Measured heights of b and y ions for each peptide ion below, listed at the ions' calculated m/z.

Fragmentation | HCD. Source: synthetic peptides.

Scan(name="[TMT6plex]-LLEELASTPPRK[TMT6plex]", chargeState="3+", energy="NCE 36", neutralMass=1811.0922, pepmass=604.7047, ms2=[(315.22,30,"y3 2+"),(343.25,579,"b1"),(363.74,470,"y4 2+"),(376.28,420,"y1"),(456.34,280,"b2"),(457.78,90,"y6 2+"),(493.30,100,"y7 2+"),(549.85,380,"y8 2+"),(585.38,400,"b3"),(614.37,310,"y9 2+"),(629.43,50,"y3"),(678.89,340,"y10 2+"),(714.42,999,"b4"),(718.92,80,"b11 2+"),(726.48,360,"y4"),(735.43,689,"y11 2+"),(827.51,929,"b5"),(898.54,360,"b6"),(914.56,230,"y6"),(985.60,400,"y7"),(1086.62,60,"b8"),(1098.68,130,"y8"),(1227.73,90,"y9"),(1356.77,80,"y10")])

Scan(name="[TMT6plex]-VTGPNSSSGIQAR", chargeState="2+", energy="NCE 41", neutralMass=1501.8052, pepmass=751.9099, ms2=[(175.12,999,"y1"),(246.16,160,"y2"),(329.24,969,"b1"),(374.21,120,"y3"),(430.29,450,"b2"),(487.31,500,"b3"),(544.32,160,"y5"),(584.36,30,"b4"),(631.35,160,"y6"),(698.40,290,"b5"),(718.38,170,"y7"),(785.44,170,"b6"),(805.42,200,"y8"),(872.47,130,"b7"),(919.46,110,"y9"),(959.50,120,"b8"),(1016.52,759,"b9"),(1073.53,509,"y11"),(1129.61,120,"b10"),(1174.58,739,"y12"),(1257.66,40,"b11")])

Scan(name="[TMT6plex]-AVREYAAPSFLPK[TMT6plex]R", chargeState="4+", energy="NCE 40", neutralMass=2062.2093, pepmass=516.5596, ms2=[(175.12,724,"y1"),(248.18,58,"y4 3+"),(266.69,43,"y2 2+"),(278.69,434,"b3 2+"),(301.21,232,"b1"),(315.22,203,"y3 2+"),(343.21,174,"b4 2+"),(358.56,87,"y7 3+"),(371.76,72,"y4 2+"),(400.28,290,"b2"),(424.75,130,"b5 2+"),(445.29,101,"y5 2+"),(460.26,232,"b6 2+"),(488.81,246,"y6 2+"),(495.78,579,"b7 2+"),(537.34,999,"y7 2+"),(544.31,145,"b8 2+"),(572.86,304,"y8 2+"),(587.82,898,"b9 2+"),(608.37,304,"y9 2+"),(629.43,203,"y3"),(661.36,290,"b10 2+"),(689.91,101,"y10 2+"),(717.90,72,"b11 2+"),(754.43,72,"y11 2+"),(990.56,145,"b7"),(1073.67,58,"y7"),(1174.64,43,"b9")])

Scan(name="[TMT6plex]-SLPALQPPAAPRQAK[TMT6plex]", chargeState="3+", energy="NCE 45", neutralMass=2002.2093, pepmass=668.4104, ms2=[(317.20,999,"b1"),(376.28,170,"y1"),(414.77,40,"y5 2+"),(430.29,659,"b2"),(447.31,120,"y2"),(450.28,10,"y6 2+"),(485.80,10,"y7 2+"),(527.34,80,"b3"),(534.33,60,"y8 2+"),(575.37,130,"y3"),(582.86,270,"y9 2+"),(598.38,699,"b4"),(646.89,20,"y10 2+"),(703.43,10,"y11 2+"),(711.46,260,"b5"),(731.47,10,"y4"),(738.95,20,"y12 2+"),(778.96,20,"b13 2+"),(787.47,60,"y13 2+"),(828.53,80,"y5"),(839.52,160,"b6"),(899.56,30,"y6"),(936.57,20,"b7"),(970.60,40,"y7"),(1067.65,210,"y8"),(1104.66,20,"b9"),(1164.71,579,"y9"),(1292.76,60,"y10"),(1405.85,30,"y11"),(1476.88,20,"y12"),(1573.94,30,"y13")])

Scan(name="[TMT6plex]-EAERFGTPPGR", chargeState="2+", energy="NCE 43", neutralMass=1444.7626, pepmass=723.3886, ms2=[(175.12,999,"y1"),(232.14,60,"y2"),(329.19,130,"y3"),(359.21,559,"b1"),(426.25,519,"y4"),(430.25,190,"b2"),(444.25,110,"y8 2+"),(544.29,230,"y10 2+"),(559.29,340,"b3"),(584.32,150,"y6"),(636.33,100,"b10 2+"),(731.38,220,"y7"),(1020.53,60,"b7"),(1271.66,120,"b10")])

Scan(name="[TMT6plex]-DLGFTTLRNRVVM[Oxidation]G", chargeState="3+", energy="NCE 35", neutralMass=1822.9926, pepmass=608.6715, ms2=[(223.07,666,"y2"),(345.20,666,"b1"),(515.30,999,"b3"),(567.33,666,"b8 2+"),(662.37,999,"b4"),(740.41,333,"y13 2+"),(763.42,333,"b5")])

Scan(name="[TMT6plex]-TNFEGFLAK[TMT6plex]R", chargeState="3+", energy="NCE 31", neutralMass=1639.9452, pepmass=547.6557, ms2=[(175.12,290,"y1"),(266.69,20,"y2 2+"),(302.21,50,"y3 2+"),(331.22,60,"b1"),(358.75,40,"y4 2+"),(432.29,20,"y5 2+"),(445.26,100,"b2"),(460.80,999,"y6 2+"),(525.32,40,"y7 2+"),(592.33,200,"b3"),(598.85,70,"y8 2+"),(603.41,40,"y3"),(655.87,290,"y9 2+"),(716.50,30,"y4"),(721.37,539,"b4"),(733.92,669,"b9 2+"),(778.39,400,"b5"),(920.59,60,"y6"),(925.46,330,"b6"),(1038.55,50,"b7"),(1310.74,20,"y9")])

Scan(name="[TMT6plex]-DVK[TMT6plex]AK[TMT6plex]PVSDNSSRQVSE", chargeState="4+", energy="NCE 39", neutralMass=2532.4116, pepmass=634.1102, ms2=[(148.06,307,"y1"),(235.09,430,"y2"),(345.20,645,"b1"),(401.27,307,"b3 2+"),(410.61,400,"b5 3+"),(436.78,184,"b4 2+"),(442.96,46,"b6 3+"),(444.27,154,"b2"),(475.98,261,"b7 3+"),(505.00,108,"b8 3+"),(543.34,999,"b9 3+"),(581.35,353,"b10 3+"),(610.36,230,"b11 3+"),(615.41,138,"b5 2+"),(639.37,292,"b12 3+"),(691.41,230,"b13 3+"),(730.41,215,"y16 3+"),(734.09,61,"b14 3+"),(814.50,61,"b9 2+"),(906.43,661,"y8"),(958.56,77,"b12 2+"),(1021.45,123,"y9"),(1108.49,261,"y10"),(1207.55,46,"y11"),(1304.61,353,"y12")])

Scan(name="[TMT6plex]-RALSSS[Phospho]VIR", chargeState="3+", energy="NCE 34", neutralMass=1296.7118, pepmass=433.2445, ms2=[(175.12,999,"y1"),(193.64,210,"b1 2+"),(194.14,20,"y3 2+"),(229.16,120,"b2 2+"),(285.70,60,"b3 2+"),(288.20,180,"y2"),(321.15,20,"y5 2+"),(329.22,70,"b4 2+"),(372.73,70,"b5 2+"),(386.27,30,"b1"),(387.27,230,"y3"),(744.46,20,"b5")])